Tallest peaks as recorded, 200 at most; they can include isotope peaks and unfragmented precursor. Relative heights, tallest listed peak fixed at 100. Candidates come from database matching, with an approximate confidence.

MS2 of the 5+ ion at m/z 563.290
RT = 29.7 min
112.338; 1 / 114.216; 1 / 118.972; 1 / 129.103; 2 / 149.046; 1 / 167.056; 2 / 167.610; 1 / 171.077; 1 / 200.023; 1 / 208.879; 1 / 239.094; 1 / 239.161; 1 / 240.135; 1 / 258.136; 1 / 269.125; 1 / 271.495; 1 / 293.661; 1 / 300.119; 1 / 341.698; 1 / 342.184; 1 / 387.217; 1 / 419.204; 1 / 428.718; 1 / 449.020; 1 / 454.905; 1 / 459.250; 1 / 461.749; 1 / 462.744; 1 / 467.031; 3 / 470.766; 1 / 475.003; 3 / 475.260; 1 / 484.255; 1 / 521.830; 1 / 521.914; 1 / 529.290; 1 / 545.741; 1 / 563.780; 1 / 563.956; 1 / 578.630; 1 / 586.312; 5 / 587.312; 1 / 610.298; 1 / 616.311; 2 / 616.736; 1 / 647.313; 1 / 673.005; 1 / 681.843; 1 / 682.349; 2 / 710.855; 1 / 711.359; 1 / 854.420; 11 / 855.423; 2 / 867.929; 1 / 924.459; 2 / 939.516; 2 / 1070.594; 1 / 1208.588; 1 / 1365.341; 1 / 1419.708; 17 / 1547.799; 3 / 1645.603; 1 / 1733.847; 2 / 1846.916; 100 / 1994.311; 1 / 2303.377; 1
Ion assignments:
| m/z | ion |
|---|---|
| 586.312 | y10^2 |
| 1419.708 | y12 +M(+15.99)T |
| 1733.847 | y15 +SNL |
| 1846.916 | y16 +L |
| 419.204 | b3 +RDF |
| 647.313 | b5 +DI |
Best match: RDFDIYRLSNLM(+15.99)TAKGWNLNQLQ, 60%
Measured neutral mass: 2811.414 Da

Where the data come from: The analysed material came from Homo sapiens. Sample conditions: material: blood plasma; extract: acetonitrile precipitation and HLB solid-phase extraction (peptides). Enzyme field: none; sample not digested. Instrument | Q Exactive.